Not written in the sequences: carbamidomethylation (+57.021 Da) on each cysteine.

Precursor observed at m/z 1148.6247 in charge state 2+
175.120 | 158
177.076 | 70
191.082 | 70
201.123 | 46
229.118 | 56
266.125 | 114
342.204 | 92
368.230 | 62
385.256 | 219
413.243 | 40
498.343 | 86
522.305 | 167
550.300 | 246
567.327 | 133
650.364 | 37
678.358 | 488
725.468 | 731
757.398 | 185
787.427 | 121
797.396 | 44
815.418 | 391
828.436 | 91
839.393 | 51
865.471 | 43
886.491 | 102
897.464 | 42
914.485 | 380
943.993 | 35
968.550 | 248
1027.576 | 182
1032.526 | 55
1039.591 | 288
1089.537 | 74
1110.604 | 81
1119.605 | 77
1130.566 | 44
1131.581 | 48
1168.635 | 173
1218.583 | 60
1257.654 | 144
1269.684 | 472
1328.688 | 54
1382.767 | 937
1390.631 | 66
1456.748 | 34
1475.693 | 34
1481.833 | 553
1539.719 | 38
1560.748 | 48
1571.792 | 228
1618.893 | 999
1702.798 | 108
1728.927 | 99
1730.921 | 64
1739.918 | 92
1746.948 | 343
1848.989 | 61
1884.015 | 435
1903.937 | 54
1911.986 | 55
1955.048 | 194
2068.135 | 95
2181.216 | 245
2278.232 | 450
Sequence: DLLAHQHVLTEAGADGAVLPLR (99%)
PTMs: none; Calculated mass: 2295.2335 Da; Precursor error: +0.6 ppm; Share of listed intensity explained: 82%; Cleavages seen: 17 of 21; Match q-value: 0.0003; Residues whose order the peaks leave open: G13-A14, G16-V18, P20-L21
What each peak is:
1618.893	y16+
1382.767	y14+
725.468	y7+
1481.833	y15+
678.358	b6+
1269.684	y13+
1884.015	y18+
815.418	b7+
914.485	b8+
1746.948	y17+
1039.591	y11+
968.550	y10+
550.300	b5+
2181.216	y21+
1571.792	b15+
385.256	y3+
1955.048	y19+
1027.576	b9+
1168.635	y12+
522.305	a5+
175.120	y1+
1257.654	b11+
787.427	a7+
266.125	internal-HQ
886.491	a8+
1728.927	y17-H2O+
2068.135	y20+
342.204	b3+
498.343	y4+
1110.604	b10-H2O+
368.230	y3-NH3+
229.118	b2+
1911.986	b19+
1328.688	b12+
201.123	a2+
865.471	y17-NH3++
897.464	b8-NH3+
413.243	b4+
650.364	a6+
1456.748	b14+

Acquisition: Organism(s): Streptomyces rimosus subsp. rimosus. Sample details: material: cells. Digestion was done with trypsin. Source instrument: Q Exactive HF. Fragments with a clear isotope pattern were recalculated as singly charged ions.